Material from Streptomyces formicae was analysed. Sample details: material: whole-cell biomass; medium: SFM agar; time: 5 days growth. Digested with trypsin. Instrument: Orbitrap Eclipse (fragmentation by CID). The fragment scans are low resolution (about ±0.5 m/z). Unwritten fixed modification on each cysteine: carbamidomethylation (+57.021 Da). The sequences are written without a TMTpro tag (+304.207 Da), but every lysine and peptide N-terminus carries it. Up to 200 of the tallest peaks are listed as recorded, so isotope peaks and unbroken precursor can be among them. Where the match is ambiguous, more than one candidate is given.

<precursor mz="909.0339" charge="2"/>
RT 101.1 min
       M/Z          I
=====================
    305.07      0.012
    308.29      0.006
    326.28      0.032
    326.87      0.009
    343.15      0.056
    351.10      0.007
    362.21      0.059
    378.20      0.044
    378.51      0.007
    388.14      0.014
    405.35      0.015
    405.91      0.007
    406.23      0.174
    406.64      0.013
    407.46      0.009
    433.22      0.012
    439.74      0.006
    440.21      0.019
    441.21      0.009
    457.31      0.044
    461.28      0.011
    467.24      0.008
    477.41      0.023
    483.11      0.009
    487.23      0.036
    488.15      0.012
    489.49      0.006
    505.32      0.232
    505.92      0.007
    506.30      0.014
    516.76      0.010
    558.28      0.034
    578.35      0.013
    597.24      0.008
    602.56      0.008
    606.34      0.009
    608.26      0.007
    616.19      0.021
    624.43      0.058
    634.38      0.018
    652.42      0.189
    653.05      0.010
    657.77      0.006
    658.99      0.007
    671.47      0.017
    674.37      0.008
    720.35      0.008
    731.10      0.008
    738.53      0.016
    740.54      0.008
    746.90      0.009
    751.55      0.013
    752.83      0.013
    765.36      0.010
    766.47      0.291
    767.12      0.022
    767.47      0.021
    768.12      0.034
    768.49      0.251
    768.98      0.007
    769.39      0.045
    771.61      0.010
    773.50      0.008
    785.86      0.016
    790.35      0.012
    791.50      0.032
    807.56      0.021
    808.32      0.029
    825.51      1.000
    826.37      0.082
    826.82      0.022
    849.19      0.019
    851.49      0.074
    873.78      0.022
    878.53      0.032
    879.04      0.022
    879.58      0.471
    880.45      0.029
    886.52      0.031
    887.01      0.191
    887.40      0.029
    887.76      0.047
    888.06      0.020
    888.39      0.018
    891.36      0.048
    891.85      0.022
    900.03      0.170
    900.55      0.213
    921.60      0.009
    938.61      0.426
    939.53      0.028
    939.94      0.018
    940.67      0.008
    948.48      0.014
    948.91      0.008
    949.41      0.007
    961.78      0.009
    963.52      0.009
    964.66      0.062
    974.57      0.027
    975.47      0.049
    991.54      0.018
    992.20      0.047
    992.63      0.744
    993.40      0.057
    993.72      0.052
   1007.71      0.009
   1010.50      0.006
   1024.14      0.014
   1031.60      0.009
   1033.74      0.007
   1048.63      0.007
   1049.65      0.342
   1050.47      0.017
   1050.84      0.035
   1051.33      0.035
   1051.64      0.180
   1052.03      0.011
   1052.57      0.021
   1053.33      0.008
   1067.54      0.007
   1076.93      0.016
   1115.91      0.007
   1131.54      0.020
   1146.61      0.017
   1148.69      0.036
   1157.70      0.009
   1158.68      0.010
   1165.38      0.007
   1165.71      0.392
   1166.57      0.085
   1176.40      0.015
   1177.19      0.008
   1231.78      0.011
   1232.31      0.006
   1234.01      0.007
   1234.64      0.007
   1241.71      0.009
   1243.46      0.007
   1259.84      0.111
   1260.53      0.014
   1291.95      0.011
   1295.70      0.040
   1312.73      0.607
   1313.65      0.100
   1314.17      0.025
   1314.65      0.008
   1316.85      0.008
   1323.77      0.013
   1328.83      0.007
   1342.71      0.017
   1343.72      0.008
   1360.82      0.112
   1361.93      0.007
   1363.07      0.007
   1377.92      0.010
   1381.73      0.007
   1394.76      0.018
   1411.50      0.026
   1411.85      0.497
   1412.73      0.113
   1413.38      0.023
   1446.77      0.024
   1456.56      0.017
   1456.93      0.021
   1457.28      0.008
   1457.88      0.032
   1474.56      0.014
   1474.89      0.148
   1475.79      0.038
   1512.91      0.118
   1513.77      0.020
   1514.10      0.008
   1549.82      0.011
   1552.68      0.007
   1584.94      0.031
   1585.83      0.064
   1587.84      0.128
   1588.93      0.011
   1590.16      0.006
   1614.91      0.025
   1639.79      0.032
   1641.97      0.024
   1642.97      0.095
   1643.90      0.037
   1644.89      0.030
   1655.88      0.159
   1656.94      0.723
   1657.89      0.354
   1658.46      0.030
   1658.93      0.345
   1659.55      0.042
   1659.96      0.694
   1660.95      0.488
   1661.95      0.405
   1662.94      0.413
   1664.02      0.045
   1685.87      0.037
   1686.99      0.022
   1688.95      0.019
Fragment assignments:
343.15,y3 +PAR
457.31,y4 +N
558.28,y5 +T
768.49,y7 +PL
825.51,y8 +G
938.61,y9 +L
1051.64,y10 +L
1165.71,y11 +N
1312.73,y12 +F
1411.85,y13 +V
406.23,b1 +T
505.32,b2 +V
652.42,b3 +F
766.47,b4 +N
879.58,b5 +L
992.63,b6 +L
1049.65,b7 +G
1259.84,b9 +PL
1360.82,b10 +T
1474.89,b11 +N
1642.97,b13 +PA
326.28,y3-NH3
807.56,y8-H2O
1148.69,y11-NH3
1295.70,y12-NH3
974.57,b6-H2O
1456.93,b11-H2O
1457.88,b11-NH3
378.20,a1
477.41,a2
624.43,a3
851.49,a5
964.66,a6
900.03,prec-H2O(2+)
826.37,y8+i
880.45,b5+i
939.53,y9+i
1050.47,b7+i
1166.57,y11+i
1313.65,y12+i
1361.93,b10+i
1412.73,y13+i
1475.79,b11+i
1643.90,b13+i
Best match: TVFNLLGPLTNPAR
P(correct): 99%
Mods: only the fixed ones | Formula: C77[13C]7H138N20[15N]2O22 | Monoisotopic mass: 1816.0532 Da | Share of listed intensity explained: 53% | Cleavages seen: 11 of 13 | Protein match: Anthranilate phosphoribosyltransferase (trpD, A0A291Q5S6) | Position in protein: 187-200